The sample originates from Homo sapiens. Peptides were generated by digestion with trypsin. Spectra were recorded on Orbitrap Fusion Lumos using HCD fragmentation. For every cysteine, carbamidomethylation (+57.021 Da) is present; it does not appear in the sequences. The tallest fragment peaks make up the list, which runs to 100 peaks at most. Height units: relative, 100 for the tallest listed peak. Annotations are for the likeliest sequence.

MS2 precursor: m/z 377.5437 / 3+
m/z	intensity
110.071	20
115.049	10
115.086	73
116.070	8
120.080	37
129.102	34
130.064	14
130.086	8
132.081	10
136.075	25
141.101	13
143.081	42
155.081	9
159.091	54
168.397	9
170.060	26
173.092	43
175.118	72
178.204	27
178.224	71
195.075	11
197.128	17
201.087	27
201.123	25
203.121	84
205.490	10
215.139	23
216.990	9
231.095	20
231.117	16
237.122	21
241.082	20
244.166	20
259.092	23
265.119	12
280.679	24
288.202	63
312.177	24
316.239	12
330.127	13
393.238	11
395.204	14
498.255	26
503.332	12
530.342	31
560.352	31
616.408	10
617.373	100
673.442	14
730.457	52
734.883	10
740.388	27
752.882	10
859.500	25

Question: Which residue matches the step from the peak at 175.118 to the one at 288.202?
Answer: The distance between the peaks is 113.084, which fits the residue mass of leucine or isoleucine (L/I), 113.084.

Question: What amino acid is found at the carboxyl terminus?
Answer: That is arginine (R).

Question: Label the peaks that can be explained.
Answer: y4 at 617.373, a2 at 115.086, y1 at 175.118, y2 at 288.202, y5 at 730.457, b2 at 143.081, y3 at 530.342, y6 at 859.500, int AEE at 330.127

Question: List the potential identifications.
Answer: AAEELSK(gg)LR [99%]

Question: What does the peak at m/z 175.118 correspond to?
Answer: m/z 175.118 is y1: the last residue (R), charge 1+.

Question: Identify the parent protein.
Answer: Programmed cell death 6-interacting protein (PDCD6IP, Q8WUM4), residues 42 to 50.